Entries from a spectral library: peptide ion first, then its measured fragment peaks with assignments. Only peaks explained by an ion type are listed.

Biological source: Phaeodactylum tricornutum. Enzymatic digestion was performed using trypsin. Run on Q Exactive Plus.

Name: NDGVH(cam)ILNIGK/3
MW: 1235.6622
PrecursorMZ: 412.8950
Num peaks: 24
86.097 100 immonium L/I
87.056 23 a1
88.040 10 immonium D
110.071 27 immonium H
129.102 36 y1-H2O
130.086 15 y1-NH3
147.112 19 y1
186.123 7 y2-H2O
187.107 3 y2-NH3
200.139 4 internal-LN-CO
202.081 3 a2
204.134 27 y2
228.134 5 internal-LN
230.076 3 b2
317.217 7 y3
351.176 4 internal-GVH(cam)
417.744 4 y7-NH3++
426.258 9 y7++
431.264 7 y4
466.201 3 internal-DGVH(cam)
504.304 3 y9++
535.296 3 internal-H(cam)ILN
544.345 5 y5
657.429 4 y6
Match confidence: 0.90

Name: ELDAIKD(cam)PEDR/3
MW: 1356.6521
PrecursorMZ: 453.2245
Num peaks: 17
102.055 36 a1
112.087 11 immonium R-NH3
158.092 15 y1-NH3
175.118 100 y1
215.138 89 a2
225.122 25 b2-H2O
243.133 16 b2
290.144 31 y2
300.155 17 internal-LDA
330.163 29 a3
340.148 26 b3-H2O
408.694 26 y6++
411.184 12 b4-H2O
516.238 75 y4
558.263 18 y9++
688.286 68 y5
816.382 37 y6
Match confidence: 0.90